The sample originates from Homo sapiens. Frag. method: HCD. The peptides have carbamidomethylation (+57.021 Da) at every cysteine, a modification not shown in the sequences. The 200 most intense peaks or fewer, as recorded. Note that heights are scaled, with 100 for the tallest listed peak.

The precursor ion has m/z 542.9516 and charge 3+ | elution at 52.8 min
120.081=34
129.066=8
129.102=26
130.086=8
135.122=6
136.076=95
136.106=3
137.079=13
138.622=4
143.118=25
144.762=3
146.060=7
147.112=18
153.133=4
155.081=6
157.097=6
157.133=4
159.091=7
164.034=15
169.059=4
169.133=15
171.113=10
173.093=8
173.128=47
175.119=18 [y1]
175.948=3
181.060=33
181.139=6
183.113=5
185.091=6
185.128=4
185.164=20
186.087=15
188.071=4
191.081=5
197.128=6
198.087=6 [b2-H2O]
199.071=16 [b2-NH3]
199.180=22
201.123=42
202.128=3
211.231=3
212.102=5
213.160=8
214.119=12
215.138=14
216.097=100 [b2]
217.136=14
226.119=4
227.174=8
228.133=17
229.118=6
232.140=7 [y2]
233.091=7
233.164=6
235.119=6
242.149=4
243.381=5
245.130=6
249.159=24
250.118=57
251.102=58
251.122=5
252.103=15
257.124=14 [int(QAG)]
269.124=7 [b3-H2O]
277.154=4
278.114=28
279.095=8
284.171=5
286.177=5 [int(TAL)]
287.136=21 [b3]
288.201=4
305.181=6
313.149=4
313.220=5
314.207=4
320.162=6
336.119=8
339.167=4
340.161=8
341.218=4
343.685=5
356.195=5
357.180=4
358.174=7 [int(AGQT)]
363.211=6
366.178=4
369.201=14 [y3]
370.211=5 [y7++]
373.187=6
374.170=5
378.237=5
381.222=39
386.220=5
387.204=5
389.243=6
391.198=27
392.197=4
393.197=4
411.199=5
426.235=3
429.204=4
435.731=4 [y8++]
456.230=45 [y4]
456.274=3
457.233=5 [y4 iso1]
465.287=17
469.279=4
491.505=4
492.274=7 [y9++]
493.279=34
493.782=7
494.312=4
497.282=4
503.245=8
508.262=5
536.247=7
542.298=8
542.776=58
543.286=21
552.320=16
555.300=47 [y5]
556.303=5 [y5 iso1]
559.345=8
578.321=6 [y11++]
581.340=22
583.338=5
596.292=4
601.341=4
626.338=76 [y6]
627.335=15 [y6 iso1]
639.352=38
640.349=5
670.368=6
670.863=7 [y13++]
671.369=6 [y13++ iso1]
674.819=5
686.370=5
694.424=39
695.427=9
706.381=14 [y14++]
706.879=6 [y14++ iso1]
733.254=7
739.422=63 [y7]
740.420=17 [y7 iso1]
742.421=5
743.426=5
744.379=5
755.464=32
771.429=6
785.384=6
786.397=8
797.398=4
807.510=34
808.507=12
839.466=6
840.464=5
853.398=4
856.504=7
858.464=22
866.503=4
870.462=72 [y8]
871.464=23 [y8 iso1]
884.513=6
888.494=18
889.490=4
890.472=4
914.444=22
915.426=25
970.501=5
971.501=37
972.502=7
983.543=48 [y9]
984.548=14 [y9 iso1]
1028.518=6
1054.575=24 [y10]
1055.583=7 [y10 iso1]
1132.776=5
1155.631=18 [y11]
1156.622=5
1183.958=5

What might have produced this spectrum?
SQAGQTALMLAVSHGR (0.99)

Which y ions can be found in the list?
y1, y2, y3, y4, y5, y6, y7, y8, y9, y10, y11, y13 and y14.

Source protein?
KN motif and ankyrin repeat domain-containing protein 1 (KANK1, Q14678), residues 1231 to 1246 (not unique: other genes encoding it, 1).

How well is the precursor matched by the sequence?
Against the calculated m/z of 542.9509, the error is +1.3 ppm.

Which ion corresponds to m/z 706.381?
The m/z 706.381 peak is y14++, meaning the last 14 residues (AGQTALMLAVSHGR), charge 2+.